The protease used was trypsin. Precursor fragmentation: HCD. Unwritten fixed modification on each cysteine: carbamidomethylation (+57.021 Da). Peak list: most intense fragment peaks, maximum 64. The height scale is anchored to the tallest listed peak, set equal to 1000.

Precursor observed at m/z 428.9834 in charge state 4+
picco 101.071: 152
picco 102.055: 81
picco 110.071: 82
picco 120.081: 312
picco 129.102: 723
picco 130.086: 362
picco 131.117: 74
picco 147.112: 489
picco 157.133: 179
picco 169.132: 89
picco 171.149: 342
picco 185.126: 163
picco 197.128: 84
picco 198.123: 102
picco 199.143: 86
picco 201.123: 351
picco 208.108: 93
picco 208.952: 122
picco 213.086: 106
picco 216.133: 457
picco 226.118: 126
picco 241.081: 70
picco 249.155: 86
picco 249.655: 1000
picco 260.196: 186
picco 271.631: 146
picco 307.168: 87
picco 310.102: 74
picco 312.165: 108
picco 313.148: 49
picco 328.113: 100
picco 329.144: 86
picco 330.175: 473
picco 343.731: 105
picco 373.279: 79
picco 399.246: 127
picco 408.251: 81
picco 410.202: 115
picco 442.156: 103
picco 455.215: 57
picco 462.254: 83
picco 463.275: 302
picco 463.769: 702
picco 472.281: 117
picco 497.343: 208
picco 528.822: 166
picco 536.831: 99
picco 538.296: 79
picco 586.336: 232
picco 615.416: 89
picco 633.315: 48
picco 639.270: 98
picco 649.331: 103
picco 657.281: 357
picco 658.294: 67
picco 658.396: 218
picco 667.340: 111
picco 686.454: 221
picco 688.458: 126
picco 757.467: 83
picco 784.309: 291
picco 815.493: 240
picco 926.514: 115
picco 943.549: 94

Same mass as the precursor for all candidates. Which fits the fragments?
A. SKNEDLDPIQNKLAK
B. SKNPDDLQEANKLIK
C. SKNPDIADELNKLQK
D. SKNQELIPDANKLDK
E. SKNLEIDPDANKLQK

B, i.e. SKNPDDLQEANKLIK.

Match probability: 99%
Peak labels: 101.07 Imm-Q; 102.06 Imm-E; 129.10 y1-H2O; 130.09 y1-NH3; 147.11 y1; 198.12 b2-H2O; 213.09 int(PD); 216.13 b2; 260.20 y2; 271.63 b5^2; 312.17 b3-H2O; 313.15 b3-NH3; 328.11 int(PDD); 329.14 b6^2; 330.18 b3; 343.73 y6^2; 373.28 y3; 399.25 y7-H2O^2; 408.25 y7^2; 410.20 b4-NH3; 442.16 int(NPDD); 463.28 y8-H2O^2; 463.77 y8-NH3^2; 472.28 y8^2; 528.82 y9^2; 586.34 y10^2; 615.42 y5; 639.27 b6-H2O; 657.28 b6; 686.45 y6; 815.49 y7; 943.55 y8